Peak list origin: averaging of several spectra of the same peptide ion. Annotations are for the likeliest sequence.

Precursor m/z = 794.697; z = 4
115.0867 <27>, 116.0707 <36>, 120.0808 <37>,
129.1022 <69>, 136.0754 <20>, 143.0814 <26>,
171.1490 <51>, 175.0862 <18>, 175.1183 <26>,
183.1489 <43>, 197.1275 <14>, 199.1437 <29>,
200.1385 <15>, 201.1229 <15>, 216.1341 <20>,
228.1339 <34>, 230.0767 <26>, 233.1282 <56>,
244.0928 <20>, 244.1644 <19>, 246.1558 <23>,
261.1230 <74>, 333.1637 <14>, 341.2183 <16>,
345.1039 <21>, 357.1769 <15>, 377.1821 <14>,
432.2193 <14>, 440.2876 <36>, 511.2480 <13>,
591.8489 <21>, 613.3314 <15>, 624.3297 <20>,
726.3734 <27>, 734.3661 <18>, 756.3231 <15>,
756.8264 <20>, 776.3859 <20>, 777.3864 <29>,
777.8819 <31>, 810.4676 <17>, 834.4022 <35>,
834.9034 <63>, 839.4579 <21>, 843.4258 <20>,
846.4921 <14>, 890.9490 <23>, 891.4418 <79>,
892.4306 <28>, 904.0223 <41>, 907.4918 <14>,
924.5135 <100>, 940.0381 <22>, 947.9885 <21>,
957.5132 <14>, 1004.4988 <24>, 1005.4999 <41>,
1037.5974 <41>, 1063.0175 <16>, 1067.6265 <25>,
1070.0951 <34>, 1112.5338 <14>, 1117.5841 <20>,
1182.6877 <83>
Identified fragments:
116.0707,y1
120.0808,imm(F)
136.0754,imm(Y)
171.1490,a2
199.1437,b2
244.1644,y2
440.2876,y4
591.8489,y10^2+
613.3314,int. PYAPIA
810.4676,b8
846.4921,y15-18^2+
904.0223,y16^2+
907.4918,b9-18
1067.6265,y9-18
1182.6877,y10
Shortlist:
1) VVSKPELGN[Deamidated]IPYAPIATEIPFEQIKPVKP (tentative)
2) VVSKPELGNIPYAPIATEIPFEQ[Deamidated]IKPVKP (doubtful)
Protein's organism: Escherichia coli

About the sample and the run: The sample is from Escherichia coli. The spectra were recorded with HCD fragmentation.